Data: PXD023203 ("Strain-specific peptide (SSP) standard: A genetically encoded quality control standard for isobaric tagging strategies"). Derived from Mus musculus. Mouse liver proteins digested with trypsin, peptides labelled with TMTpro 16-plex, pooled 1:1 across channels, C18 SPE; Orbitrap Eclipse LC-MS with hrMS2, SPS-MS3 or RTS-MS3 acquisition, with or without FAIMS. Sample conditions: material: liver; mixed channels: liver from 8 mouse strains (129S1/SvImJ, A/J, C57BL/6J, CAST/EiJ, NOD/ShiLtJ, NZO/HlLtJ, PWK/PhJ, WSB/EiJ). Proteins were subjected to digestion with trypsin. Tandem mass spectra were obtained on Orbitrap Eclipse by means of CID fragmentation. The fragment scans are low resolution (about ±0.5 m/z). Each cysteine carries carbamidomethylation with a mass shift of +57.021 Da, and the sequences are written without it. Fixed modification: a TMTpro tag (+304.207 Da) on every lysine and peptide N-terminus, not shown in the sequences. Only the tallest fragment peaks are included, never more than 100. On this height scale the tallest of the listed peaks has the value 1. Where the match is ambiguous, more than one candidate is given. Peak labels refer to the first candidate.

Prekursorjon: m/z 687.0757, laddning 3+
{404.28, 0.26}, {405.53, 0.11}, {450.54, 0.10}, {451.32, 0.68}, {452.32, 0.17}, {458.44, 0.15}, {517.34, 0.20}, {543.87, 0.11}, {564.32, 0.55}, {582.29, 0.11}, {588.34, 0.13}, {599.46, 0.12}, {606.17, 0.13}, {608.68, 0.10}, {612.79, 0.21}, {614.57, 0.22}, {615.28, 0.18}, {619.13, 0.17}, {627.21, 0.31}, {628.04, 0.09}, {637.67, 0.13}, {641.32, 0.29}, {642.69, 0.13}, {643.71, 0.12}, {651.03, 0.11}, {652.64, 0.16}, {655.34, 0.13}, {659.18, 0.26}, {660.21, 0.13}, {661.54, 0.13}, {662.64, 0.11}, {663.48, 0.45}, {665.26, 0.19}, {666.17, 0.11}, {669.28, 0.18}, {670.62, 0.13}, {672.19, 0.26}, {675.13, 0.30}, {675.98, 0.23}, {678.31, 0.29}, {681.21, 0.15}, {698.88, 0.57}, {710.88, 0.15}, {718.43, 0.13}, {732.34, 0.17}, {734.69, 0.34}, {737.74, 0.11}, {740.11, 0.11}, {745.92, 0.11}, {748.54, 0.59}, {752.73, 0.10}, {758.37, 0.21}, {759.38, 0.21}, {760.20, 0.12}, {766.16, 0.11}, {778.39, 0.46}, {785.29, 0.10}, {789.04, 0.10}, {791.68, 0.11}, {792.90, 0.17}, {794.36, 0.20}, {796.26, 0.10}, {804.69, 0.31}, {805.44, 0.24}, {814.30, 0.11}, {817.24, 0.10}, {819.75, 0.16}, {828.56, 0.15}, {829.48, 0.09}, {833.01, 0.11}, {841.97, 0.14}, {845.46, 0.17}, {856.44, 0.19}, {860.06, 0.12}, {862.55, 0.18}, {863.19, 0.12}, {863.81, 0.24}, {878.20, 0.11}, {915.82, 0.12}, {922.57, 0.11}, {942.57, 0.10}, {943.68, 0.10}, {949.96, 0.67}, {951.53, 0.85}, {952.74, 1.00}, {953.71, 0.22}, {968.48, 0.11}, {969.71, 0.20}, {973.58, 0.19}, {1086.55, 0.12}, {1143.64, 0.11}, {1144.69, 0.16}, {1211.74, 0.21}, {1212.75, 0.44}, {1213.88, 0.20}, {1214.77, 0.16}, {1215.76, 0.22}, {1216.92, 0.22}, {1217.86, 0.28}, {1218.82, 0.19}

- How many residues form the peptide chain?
  Length: 14 residues.

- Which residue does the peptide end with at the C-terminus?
  Lysine (K)

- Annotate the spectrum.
  b1 = 404.28, y1 = 451.32, y1 isotope = 452.32, y8++ = 543.87, y2 = 564.32, b10++ = 641.32, y3 = 663.48, b11++ = 698.88, b12++ = 748.54, y4 = 778.39, b13++ = 804.69, y13++ or b5-NH3 = 828.56, b5 = 845.46, b6 = 973.58, y8 = 1086.55, b9 = 1144.69

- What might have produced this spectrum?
  #1 VSQILQGGGHDVIK	almost certain, 99%

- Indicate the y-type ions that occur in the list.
  y1, y2, y3, y4 and y8.

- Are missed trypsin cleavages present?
  None present.

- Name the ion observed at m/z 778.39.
  The ion y4 accounts for m/z 778.39: the last 4 residues (DVIK), charge 1+.